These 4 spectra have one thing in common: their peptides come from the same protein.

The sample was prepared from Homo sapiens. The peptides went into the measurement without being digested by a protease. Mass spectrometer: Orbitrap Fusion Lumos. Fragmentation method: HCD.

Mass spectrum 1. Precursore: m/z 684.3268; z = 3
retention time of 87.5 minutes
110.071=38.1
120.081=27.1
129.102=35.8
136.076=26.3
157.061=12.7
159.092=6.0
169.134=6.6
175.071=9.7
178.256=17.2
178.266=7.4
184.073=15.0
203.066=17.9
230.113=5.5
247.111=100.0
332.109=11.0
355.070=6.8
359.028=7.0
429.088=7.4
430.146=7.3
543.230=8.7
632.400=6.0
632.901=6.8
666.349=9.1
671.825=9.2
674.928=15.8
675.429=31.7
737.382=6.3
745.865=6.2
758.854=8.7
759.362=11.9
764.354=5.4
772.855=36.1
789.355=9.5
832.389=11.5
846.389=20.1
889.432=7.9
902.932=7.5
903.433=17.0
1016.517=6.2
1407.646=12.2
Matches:
1. SDEMNVKVLDFEHFLPM, probability 0.99
Annotation:
* 110.071 = immonium H
* 120.081 = immonium F
* 175.071 = a(2)+
* 203.066 = b(2)+
* 247.111 = y(2)+
* 332.109 = b(3)+
* 772.855 = b(13)++
* 846.389 = b(14)++
* 902.932 = b(15)++
* 1016.517 = b(9)+
* 1407.646 = b(12)+

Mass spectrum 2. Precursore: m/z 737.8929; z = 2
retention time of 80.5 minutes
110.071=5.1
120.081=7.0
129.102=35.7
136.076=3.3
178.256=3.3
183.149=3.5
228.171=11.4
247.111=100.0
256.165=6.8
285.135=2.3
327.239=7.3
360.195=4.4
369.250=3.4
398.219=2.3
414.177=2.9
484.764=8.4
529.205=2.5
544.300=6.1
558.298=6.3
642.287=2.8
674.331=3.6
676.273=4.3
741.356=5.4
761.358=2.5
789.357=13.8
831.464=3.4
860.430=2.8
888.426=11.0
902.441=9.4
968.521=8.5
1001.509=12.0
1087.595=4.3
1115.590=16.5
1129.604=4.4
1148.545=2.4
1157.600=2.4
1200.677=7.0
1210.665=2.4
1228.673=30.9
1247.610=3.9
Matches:
1. VKVLDFEHFLPM, probability 0.98
Annotation:
* 110.071 = immonium H
* 120.081 = immonium F
* 228.171 = b(2)+
* 247.111 = y(2)+
* 285.135 = internal-HF
* 327.239 = b(3)+
* 360.195 = y(3)+
* 398.219 = internal-HFL
* 414.177 = internal-FEH
* 484.764 = b(8)++
* 529.205 = internal-DFEH
* 558.298 = b(9)++
* 831.464 = b(7)+
* 968.521 = b(8)+
* 1087.595 = a(9)+
* 1115.590 = b(9)+
* 1148.545 = y(9)+
* 1200.677 = a(10)+
* 1210.665 = b(10)-H2O+
* 1228.673 = b(10)+
* 1247.610 = y(10)+

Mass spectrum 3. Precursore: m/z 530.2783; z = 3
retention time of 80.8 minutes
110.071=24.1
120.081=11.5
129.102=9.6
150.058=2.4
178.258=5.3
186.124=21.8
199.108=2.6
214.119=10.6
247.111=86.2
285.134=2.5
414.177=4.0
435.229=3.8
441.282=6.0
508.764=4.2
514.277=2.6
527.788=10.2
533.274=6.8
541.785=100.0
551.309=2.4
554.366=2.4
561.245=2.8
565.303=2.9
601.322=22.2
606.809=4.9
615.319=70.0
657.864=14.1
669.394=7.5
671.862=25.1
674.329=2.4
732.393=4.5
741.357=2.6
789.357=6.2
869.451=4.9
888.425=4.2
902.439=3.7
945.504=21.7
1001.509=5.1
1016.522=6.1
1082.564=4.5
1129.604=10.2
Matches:
1. NVKVLDFEHFLPM, probability 0.99
Annotation:
* 110.071 = immonium H
* 120.081 = immonium F
* 150.058 = y(1)+
* 186.124 = a(2)+
* 214.119 = b(2)+
* 247.111 = y(2)+
* 285.134 = internal-HF
* 414.177 = internal-FEH
* 441.282 = b(4)+
* 533.274 = b(9)-NH3++
* 541.785 = b(9)++
* 554.366 = b(5)+
* 561.245 = internal-FEHF
* 606.809 = b(10)-NH3++
* 615.319 = b(10)++
* 669.394 = b(6)+
* 671.862 = b(11)++
* 945.504 = b(8)+
* 1082.564 = b(9)+

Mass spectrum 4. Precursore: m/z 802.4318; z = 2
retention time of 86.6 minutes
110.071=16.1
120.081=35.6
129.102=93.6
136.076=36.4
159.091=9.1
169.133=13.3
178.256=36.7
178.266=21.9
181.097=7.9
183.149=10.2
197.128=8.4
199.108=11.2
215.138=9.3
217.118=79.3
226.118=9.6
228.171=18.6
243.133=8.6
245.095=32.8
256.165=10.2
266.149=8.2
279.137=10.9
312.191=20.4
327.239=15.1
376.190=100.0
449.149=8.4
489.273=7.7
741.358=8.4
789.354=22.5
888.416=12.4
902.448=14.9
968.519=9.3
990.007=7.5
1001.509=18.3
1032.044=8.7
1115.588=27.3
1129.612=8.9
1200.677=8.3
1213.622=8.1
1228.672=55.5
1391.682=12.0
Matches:
1. VKVLDFEHFLPM(+15.99)L, probability 0.98
Annotation:
* 110.071 = immonium H
* 120.081 = immonium F
* 215.138 = y(2)-CH4SO+
* 228.171 = b(2)+
* 279.137 = y(2)+
* 312.191 = y(3)-CH4SO+
* 327.239 = b(3)+
* 376.190 = y(3)+
* 489.273 = y(4)+
* 902.448 = y(7)+
* 968.519 = b(8)+
* 1115.588 = b(9)+
* 1200.677 = a(10)+
* 1213.622 = y(10)-CH4SO+
* 1228.672 = b(10)+

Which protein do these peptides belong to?
Myosin light polypeptide 6 (MYL6, P60660).

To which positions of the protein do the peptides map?
SDEMNVKVLDFEHFLPM (57-73), NVKVLDFEHFLPM (61-73), VKVLDFEHFLPM (62-73), VKVLDFEHFLPML (62-74).

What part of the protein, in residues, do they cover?
18 of 151 residues; coverage 12%.